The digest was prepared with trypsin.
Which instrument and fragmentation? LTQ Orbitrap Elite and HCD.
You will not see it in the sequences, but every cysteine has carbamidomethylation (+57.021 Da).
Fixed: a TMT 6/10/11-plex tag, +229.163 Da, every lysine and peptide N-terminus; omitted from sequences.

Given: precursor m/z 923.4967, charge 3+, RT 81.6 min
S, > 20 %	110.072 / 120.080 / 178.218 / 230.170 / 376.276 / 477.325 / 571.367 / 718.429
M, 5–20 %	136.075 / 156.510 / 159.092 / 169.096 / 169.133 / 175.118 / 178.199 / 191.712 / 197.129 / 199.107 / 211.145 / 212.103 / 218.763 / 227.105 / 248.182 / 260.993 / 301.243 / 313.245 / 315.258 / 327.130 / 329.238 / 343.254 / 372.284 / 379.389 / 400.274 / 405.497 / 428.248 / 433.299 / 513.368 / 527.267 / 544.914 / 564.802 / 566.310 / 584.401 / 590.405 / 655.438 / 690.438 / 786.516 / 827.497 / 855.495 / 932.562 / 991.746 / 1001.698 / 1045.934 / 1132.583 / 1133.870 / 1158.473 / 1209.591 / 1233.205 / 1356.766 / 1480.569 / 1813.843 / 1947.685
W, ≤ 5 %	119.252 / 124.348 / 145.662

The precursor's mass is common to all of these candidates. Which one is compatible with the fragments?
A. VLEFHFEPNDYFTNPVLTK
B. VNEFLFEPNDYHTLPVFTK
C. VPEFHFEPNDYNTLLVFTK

The answer is A, VLEFHFEPNDYFTNPVLTK.

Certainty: almost certain, 99%
Fragment ions:
Imm-H: 110.072
Imm-F: 120.080
Imm-Y: 136.075
intact tag: 230.170
a1: 301.243
internal-PND: 327.130
b1: 329.238
y1: 376.276
b5++: 428.248
y2: 477.325
b7++: 566.310
b3: 571.367
y3: 590.405
a4: 690.438
b4: 718.429
y5: 786.516
a5: 827.497
b5: 855.495